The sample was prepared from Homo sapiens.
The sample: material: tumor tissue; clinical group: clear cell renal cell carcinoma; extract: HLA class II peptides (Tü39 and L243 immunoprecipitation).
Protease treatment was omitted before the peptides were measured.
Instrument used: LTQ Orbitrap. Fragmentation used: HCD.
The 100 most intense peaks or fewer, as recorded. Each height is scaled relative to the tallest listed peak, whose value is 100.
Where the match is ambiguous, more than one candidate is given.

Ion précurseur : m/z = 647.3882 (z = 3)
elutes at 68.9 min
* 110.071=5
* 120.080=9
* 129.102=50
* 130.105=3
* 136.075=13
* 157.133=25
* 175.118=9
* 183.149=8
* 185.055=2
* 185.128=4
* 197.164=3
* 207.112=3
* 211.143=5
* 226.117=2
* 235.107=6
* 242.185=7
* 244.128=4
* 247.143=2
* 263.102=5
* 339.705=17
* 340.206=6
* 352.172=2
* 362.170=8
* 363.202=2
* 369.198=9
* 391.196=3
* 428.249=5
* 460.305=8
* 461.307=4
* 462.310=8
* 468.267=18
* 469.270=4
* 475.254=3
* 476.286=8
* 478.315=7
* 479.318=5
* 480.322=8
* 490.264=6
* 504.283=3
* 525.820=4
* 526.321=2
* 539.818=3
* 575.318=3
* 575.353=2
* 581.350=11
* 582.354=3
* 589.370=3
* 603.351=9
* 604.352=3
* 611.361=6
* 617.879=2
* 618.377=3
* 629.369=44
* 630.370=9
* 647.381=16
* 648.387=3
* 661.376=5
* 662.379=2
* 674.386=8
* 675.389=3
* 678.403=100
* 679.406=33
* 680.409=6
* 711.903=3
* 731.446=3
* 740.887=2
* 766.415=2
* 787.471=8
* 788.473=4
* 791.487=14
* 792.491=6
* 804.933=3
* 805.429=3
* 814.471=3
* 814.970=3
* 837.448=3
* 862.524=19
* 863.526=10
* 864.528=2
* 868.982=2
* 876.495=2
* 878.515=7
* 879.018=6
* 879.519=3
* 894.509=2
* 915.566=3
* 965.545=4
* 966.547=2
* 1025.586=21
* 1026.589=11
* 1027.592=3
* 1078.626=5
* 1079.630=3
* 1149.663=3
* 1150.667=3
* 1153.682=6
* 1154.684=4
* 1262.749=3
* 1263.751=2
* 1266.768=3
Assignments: 175.12 -> y1, 369.20 -> y3, 468.27 -> y4, 581.35 -> y5, 678.40 -> y6, 339.71 -> y6++, 791.49 -> y7, 862.52 -> y8, 1025.59 -> y9, 1153.68 -> y10, 1266.77 -> y11, 814.47 -> y14++, 878.52 -> y15++, 185.13 -> b2, 428.25 -> b4, 575.32 -> b5, 674.39 -> b6, 787.47 -> b7, 915.57 -> b8, 1078.63 -> b9, 539.82 -> b9++, 1149.66 -> b10, 1262.75 -> b11, 352.17 -> y3-NH3, 661.38 -> y6-NH3, 157.13 -> a2, 183.15 -> internal LP-CO, 207.11 -> internal YA-CO, 211.14 -> internal LP, 235.11 -> internal YA, 242.19 -> internal IK, 244.13 -> internal KD, 247.14 -> internal FV, 263.10 -> internal DF, 362.17 -> internal DFV, 363.20 -> internal KYA, 391.20 -> internal KDF, 475.25 -> internal DFVL, 476.29 -> internal LKYA, 490.26 -> internal KDFV, 504.28 -> internal IKDF, 110.07 -> imm. H, 120.08 -> imm. F, 136.08 -> imm. Y, 340.21 -> y6++ isotope, 469.27 -> y4 isotope, 582.35 -> y5 isotope, 662.38 -> y6-NH3 isotope, 675.39 -> b6 isotope, 679.41 -> y6 isotope, 680.41 -> y6 2nd isotope, 788.47 -> b7 isotope, 792.49 -> y7 isotope, 814.97 -> y14++ isotope, 863.53 -> y8 isotope, 864.53 -> y8 2nd isotope, 879.02 -> y15++ isotope, 879.52 -> y15++ 2nd isotope, 1026.59 -> y9 isotope, 1027.59 -> y9 2nd isotope, 1079.63 -> b9 isotope, 1150.67 -> b10 isotope, 1154.68 -> y10 isotope, 1263.75 -> b11 isotope
Rank 1: AIKDFVLKYALPLVGHR (near certain, 99%)
Formula: C93H150N24O21
Monoisotopic mass: 1939.1407 Da
Precursor error: +1.0 ppm
Bonds covered: 14 of 16
Order taken from the database: A1-I2, G15-H16